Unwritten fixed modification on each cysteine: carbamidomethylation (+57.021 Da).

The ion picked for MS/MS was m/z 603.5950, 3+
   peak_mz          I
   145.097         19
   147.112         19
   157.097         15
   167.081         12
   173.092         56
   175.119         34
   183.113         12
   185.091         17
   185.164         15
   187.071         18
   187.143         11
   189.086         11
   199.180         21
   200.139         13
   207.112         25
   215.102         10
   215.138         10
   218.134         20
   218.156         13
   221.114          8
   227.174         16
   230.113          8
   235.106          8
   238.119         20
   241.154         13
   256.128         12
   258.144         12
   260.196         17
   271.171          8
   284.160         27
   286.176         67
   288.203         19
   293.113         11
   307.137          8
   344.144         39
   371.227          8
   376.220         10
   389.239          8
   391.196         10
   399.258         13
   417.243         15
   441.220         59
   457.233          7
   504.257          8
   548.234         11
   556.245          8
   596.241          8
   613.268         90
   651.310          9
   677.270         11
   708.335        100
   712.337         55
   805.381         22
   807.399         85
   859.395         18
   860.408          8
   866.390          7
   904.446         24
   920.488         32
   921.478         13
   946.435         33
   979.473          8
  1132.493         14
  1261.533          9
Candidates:
* PSAYEEGESFVGDHER (prob. 99%)
Calculated mass: 1807.7649 Da
Explained intensity: 33%
Backbone bonds with an ion: 11 of 15
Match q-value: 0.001
Neutral mass: 1807.763 Da
Order taken from the database: P1-S2, Y4-E5, G7-E8, H14-E15
Identified fragments: 157.10 (a2), 167.08 (b2-H2O), 175.12 (y1), 185.09 (b2), 221.11 (y3++), 238.12 (b3-H2O), 256.13 (b3), 307.14 (y5++), 391.20 (int(SFVG)), 441.22 (y3), 548.23 (b5), 556.25 (y4), 596.24 (y5-NH3), 613.27 (y5), 677.27 (b6), 712.34 (y6), 859.40 (y7), 946.44 (y8), 1132.49 (y10), 1261.53 (y11)

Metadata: The biological material was derived from Homo sapiens. The sample: material: cells; extract: streptavidin pull-down of biotinylated proteins. Peptides were produced with trypsin as the protease. Data acquired on Q Exactive HF. Peaks come from MaxQuant's processed lists, in which most multiply charged fragments are given as 1+.